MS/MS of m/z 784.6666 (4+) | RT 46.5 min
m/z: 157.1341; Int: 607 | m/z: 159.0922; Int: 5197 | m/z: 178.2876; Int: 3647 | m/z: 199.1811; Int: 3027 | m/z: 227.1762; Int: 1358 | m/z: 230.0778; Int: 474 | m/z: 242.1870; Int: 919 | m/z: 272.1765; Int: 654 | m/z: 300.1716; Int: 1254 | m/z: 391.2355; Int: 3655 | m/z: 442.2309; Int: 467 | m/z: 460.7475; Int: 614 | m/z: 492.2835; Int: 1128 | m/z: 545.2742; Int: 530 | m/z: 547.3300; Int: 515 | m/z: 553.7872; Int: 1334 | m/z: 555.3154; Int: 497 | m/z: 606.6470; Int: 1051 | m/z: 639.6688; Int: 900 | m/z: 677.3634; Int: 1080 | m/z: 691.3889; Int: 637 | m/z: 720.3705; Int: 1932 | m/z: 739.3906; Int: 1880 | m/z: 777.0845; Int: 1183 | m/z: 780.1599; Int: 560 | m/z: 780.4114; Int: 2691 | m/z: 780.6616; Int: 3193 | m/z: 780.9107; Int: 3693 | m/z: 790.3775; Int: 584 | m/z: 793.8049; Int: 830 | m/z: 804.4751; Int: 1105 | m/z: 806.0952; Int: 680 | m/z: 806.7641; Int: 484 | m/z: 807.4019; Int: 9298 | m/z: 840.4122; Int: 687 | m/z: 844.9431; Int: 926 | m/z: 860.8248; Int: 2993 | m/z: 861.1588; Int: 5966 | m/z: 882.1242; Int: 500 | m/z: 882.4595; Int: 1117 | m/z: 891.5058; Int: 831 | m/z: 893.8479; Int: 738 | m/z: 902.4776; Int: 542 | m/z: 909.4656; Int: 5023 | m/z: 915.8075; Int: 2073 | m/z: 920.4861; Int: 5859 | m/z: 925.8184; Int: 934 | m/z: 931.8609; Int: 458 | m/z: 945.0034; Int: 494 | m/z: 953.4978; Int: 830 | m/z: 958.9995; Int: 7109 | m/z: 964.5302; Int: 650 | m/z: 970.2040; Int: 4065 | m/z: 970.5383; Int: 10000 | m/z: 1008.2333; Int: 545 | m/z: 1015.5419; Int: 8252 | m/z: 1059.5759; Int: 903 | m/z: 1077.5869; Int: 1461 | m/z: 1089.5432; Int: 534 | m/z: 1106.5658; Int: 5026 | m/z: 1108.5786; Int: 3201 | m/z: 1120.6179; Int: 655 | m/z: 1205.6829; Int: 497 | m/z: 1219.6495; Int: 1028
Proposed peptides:
* ALQGAHLLSWKPAGEEEVLWLSNNTPFK | confident, 99%
Modified residues: none
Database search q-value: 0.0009
From protein: Putative glucose-6-phosphate 1-epimerase (yeaD, P39173)
Position in protein: 41-68
Species: Escherichia coli
Measured neutral mass: 3134.637 Da
Stretches of unproven order: A1-L7, P12-E16, P26-K28
Annotation: 157.13 (a2); 159.09 (Imm-W); 199.18 (internal-LL-CO); 227.18 (internal-LL); 272.18 (internal-LW-CO); 300.17 (internal-LW); 391.24 (y3); 460.75 (y8++); 492.28 (y4); 545.27 (y9-NH3++); 553.79 (y9++); 606.65 (b17+++); 639.67 (b18+++); 677.36 (b19+++); 691.39 (b7); 720.37 (y6); 739.39 (b20+++); 777.08 (b21+++); 780.16 (parent-H2O++++); 790.38 (y7-NH3); 804.48 (b8); 806.10 (b22+++); 807.40 (y7); 844.94 (b16++); 882.12 (b24+++); 882.46 (b24+++ 13C); 891.51 (b9); 902.48 (y8-H2O); 909.47 (b17++); 915.81 (b25+++); 920.49 (y8); 959.00 (b18++); 1015.54 (b19++); 1059.58 (b10-H2O); 1077.59 (b10); 1089.54 (y9-NH3); 1106.57 (y9); 1108.58 (b20++); 1205.68 (b11); 1219.65 (y10)

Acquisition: The sample under study is from Escherichia coli. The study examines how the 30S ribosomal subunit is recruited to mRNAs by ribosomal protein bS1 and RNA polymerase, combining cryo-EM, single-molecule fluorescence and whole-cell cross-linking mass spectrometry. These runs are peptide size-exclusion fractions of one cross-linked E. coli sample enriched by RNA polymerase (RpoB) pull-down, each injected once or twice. Experimental condition: fraction: peptide SEC fraction 6. Protease: trypsin. Acquired on Orbitrap Fusion Lumos with HCD.